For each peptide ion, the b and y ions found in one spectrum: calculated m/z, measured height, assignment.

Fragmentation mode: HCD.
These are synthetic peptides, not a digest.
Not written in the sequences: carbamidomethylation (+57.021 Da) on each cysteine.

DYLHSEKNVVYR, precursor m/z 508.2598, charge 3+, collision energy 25
175.119 | 23 <y(1)>
279.098 | 44 <b(2)>
325.685 | 8 <y(5)²⁺>
338.182 | 33 <y(2)>
389.732 | 8 <y(6)²⁺>
437.251 | 80 <y(3)>
494.230 | 28 <b(8)²⁺>
497.769 | 30 <y(8)²⁺>
529.241 | 10 <b(4)>
536.319 | 46 <y(4)>
543.764 | 23 <b(9)²⁺>
566.299 | 100 <y(9)²⁺>
622.841 | 85 <y(10)²⁺>
650.362 | 32 <y(5)>
745.315 | 8 <b(6)>
873.410 | 13 <b(7)>

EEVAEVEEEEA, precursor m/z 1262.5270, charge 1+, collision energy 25
259.092 | 12 <b(2)>
358.161 | 39 <b(3)>
429.198 | 33 <b(4)>
558.241 | 93 <b(5)>
606.225 | 17 <y(5)>
657.309 | 100 <b(6)>
705.294 | 21 <y(6)>
786.352 | 88 <b(7)>
834.336 | 16 <y(7)>
905.373 | 10 <y(8)>
915.394 | 78 <b(8)>
1044.437 | 84 <b(9)>
1173.479 | 80 <b(10)>

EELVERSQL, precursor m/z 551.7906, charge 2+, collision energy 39
132.102 | 9 <y(1)>
259.092 | 46 <b(2)>
260.160 | 1 <y(2)>
347.193 | 2 <y(3)>
372.177 | 6 <b(3)>
487.269 | 2 <y(8)²⁺>
503.294 | 27 <y(4)>
632.336 | 95 <y(5)>
731.405 | 100 <y(6)>
756.389 | 2 <b(6)>
843.421 | 3 <b(7)>
844.489 | 58 <y(7)>
971.479 | 1 <b(8)>
973.531 | 4 <y(8)>